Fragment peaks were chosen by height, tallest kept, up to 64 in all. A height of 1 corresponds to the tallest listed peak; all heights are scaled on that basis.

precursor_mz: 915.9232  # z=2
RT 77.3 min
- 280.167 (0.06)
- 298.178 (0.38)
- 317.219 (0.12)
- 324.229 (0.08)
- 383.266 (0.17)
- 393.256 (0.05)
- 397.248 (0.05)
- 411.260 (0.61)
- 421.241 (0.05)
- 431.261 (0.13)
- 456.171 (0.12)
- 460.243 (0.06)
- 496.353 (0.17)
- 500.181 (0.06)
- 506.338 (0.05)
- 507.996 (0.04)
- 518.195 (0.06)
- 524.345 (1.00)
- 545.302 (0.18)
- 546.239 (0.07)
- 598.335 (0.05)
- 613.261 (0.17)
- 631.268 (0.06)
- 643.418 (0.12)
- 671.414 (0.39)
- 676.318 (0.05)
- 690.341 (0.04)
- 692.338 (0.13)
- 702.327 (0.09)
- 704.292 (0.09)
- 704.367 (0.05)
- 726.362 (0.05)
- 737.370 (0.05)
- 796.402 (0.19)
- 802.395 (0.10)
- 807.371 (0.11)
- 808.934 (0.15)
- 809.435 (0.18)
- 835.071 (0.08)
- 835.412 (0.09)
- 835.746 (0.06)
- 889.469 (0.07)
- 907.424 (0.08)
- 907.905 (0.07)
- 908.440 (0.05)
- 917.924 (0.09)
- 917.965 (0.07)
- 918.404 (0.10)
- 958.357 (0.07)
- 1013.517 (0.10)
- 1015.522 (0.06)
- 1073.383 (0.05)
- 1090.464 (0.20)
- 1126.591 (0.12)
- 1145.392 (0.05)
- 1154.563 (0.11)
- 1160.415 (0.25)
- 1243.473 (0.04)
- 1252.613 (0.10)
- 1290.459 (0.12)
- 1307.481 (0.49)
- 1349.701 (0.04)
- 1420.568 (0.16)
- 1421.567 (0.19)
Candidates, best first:
1. SPLIIFSDC[Trioxidation]DM[Oxidation]NNAVK (strong)
Mods: trioxidation on C9 and oxidation on M11 | Theoretical neutral mass: 1829.8176 Da | Source protein: 4-trimethylaminobutyraldehyde dehydrogenase (ALDH9A1, P49189) | Position in protein: 259-274 | Species: Homo sapiens | Precursor neutral mass: 1829.832 Da | Residues whose order the peaks leave open: S1-L3, A14-K16
Peak annotations: 317.219 [y3], 431.261 [y4], 545.302 [y5], 692.338 [y6], 807.371 [y7], 958.357 [y8], 1073.383 [y9], 1160.415 [y10], 1307.481 [y11], 1420.568 [y12], 298.178 [b3], 411.260 [b4], 524.345 [b5], 671.414 [b6], 1290.459 [y11-NH3], 280.167 [b3-H2O], 393.256 [b4-H2O], 506.338 [b5-H2O], 383.266 [a4], 643.418 [a6], 324.229 [PLI internal], 1421.567 [y12 isotope]

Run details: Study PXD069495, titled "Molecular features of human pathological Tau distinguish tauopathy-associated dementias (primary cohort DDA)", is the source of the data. The sample was taken from Homo sapiens. Sample conditions: material: cerebral cortex; clinical group: chronic traumatic encephalopathy; extract: sarkosyl-insoluble fraction. The proteins underwent trypsin digestion. For these measurements the instrument was timsTOF Pro.